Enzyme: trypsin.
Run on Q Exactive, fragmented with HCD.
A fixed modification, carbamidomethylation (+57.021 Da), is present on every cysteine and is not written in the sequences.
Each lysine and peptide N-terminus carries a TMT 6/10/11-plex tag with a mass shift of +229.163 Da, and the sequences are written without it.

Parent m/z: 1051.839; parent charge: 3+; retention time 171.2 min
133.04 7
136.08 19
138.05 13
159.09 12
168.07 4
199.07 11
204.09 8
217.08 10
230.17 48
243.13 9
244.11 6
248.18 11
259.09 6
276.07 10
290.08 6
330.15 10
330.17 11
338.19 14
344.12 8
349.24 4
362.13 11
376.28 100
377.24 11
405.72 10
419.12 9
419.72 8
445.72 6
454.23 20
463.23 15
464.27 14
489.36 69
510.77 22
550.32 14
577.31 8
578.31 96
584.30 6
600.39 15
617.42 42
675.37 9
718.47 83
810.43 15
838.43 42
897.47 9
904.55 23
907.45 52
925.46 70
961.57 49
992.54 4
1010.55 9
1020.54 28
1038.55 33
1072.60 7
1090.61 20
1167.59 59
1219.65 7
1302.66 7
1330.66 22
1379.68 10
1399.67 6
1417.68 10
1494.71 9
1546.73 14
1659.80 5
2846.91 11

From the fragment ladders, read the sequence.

The precursor's neutral mass is 3152.495 Da, given m/z 1051.839 and charge 3+.

Stepping through the y ions from the C-terminus, beginning from water plus a proton (19.018):
y1 376.28: +357.26 = K(+229.16)
y2 489.36: +113.08 = L/I
y3 617.42: +128.06 = Q
y4 718.47: +101.05 = T
y5 904.55: +186.08 = W
y6 961.57: +57.02 = G
y7 1090.61: +129.04 = E
y8 1219.65: +129.04 = E
y9 1379.68: +160.03 = C(+57.02)
y10 1494.71: +115.03 = D
Spacing between the final y ion and MH+: 1658.79 = an open gap

b ladder as read from the N-terminus, with a proton (1.007) as the base:
b1 377.24: +376.23 = F with the terminal +229.16
b2 464.27: +87.03 = S
b3 578.31: +114.04 = N
b4 675.37: +97.06 = P
b5 838.43: +163.06 = Y
b6 925.46: +87.03 = S
b7 1038.55: +113.09 = L/I
b8 1167.59: +129.04 = E
b9 1330.66: +163.07 = Y
b10 1417.68: +87.02 = S
b11 1546.73: +129.05 = E
b12 1659.80: +113.07 = L/I

FSNPYSIEYSELDCEEGWTQLK is the matched peptide, and its calculated mass is 3152.505 Da. The ladders do not distinguish L from I.

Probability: 99%
Peaks accounted for: 133.04 [immonium C(cam)] | 136.08 [immonium Y] | 159.09 [immonium W] | 199.07 [internal SE-18] | 217.08 [internal SE] | 230.17 [cleaved tag] | 243.13 [internal IE] | 244.11 [internal GW] | 259.09 [internal EE] | 276.07 [internal DC] | 290.08 [internal CE] | 330.17 [internal SIE] | 349.24 [a1] | 376.28 [y1] | 377.24 [b1] | 419.12 [internal CEE] | 464.27 [b2] | 489.36 [y2] | 550.32 [a3] | 578.31 [b3] | 600.39 [y3-17] | 617.42 [y3] | 675.37 [b4] | 718.47 [y4] | 810.43 [a5] | 838.43 [b5] | 897.47 [a6] | 904.55 [y5] | 907.45 [b6-18] | 925.46 [b6] | 961.57 [y6] | 1010.55 [a7] | 1020.54 [b7-18] | 1038.55 [b7] | 1072.60 [y7-18] | 1090.61 [y7] | 1167.59 [b8] | 1219.65 [y8] | 1302.66 [a9] | 1330.66 [b9] | 1379.68 [y9] | 1399.67 [b10-18] | 1417.68 [b10] | 1494.71 [y10] | 1546.73 [b11] | 1659.80 [b12]